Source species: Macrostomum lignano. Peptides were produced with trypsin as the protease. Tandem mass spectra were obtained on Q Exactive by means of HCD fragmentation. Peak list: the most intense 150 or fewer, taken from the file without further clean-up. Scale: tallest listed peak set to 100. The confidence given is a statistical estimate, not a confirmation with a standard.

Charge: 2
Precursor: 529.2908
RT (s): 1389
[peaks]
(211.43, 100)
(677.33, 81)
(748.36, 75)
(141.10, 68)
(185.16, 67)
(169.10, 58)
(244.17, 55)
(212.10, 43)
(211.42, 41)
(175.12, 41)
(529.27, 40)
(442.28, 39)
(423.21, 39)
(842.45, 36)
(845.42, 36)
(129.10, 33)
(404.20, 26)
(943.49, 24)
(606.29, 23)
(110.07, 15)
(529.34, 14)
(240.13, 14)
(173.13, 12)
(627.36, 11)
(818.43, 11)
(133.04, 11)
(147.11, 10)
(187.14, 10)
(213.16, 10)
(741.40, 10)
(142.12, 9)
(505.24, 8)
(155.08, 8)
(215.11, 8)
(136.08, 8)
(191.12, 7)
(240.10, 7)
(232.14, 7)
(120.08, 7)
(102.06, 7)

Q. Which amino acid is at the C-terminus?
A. Lysine [K].

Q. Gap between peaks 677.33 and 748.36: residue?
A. A difference of 71.03 is observed; it matches alanine (A), residue mass 71.04.

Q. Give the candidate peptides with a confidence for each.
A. VLPAATTC(+57.02)PK
Certainty: 99%

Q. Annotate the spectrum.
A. 129.10 y_1-H2O, 133.04 immonium C(cam), 141.10 PA-CO internal, 147.11 y_1, 169.10 PA internal, 185.16 a_2, 213.16 b_2, 240.13 PAA internal, 244.17 y_2, 404.20 y_3, 423.21 y_8 2+, 505.24 y_4, 606.29 y_5, 677.33 y_6, 748.36 y_7, 845.42 y_8

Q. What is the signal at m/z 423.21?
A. The peak at m/z 423.21 belongs to y_8 2+, i.e. the last 8 residues (PAATTCPK), charge 2+.

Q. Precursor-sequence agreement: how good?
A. We calculate m/z 529.2892, so the error is +3.1 ppm.